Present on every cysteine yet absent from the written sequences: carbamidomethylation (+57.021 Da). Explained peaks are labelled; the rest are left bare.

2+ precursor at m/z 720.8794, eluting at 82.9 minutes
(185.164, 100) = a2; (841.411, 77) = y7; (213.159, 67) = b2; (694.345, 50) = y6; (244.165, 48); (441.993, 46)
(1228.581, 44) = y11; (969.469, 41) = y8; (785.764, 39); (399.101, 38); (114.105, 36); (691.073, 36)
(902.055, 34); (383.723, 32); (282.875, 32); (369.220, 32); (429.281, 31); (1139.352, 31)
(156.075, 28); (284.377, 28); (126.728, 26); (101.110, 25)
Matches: {"VLASTQFEATFAR": "90%"}
Mods: none
Chemical formula: C65H101N17O20
Bond coverage: 4 of 12
Source protein: Aminopeptidase (ERAP1, A0A671WWW6)
Precursor neutral mass: 1439.744 Da

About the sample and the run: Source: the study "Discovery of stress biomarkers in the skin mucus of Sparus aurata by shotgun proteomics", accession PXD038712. Sample origin: Sparus aurata. Proteins were proteolysed with trypsin. Instrument of acquisition: Q Exactive.